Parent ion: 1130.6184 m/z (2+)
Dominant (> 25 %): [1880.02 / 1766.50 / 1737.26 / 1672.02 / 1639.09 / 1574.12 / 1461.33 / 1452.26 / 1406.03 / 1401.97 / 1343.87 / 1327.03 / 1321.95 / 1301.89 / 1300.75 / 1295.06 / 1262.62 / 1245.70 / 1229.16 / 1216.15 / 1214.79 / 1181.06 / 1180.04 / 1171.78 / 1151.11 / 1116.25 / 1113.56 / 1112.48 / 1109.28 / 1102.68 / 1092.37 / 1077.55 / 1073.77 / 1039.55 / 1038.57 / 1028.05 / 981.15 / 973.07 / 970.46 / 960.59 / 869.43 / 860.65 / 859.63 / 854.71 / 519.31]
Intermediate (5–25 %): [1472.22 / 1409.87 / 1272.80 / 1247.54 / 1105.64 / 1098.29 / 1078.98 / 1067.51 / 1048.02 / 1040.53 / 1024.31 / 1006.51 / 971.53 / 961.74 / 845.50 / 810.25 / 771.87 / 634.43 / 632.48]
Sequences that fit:
* YNPDVVIDVATLTGAVIMALGK	highly likely, 90%
PTMs: none
Molecular formula: C102H170N24O31S
Calculated mass: 2259.2185 Da
Explained intensity: 17%
Bond coverage: 7 of 21
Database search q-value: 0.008
Neutral mass: 2259.222 Da
Stretches of unproven order: Y1-V5, V6-V9, A10-T11, G14-V16, M18-K22
Peak identities: y10 = 960.59; b12 = 1300.75; y17 = 1672.02; b13 = 1401.97; y13 = 1245.70; y11 = 1073.77; y9 = 859.63; y5 = 519.31; y6 = 632.48; y10 isotope = 961.74; a12 = 1272.80

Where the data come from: Species listed for the study: Bathymodiolus thermophilus and Bathymodiolus azoricus. Sample details: material: gill tissue. The proteins had been digested by trypsin. The fragment scans are low resolution (about ±0.5 m/z).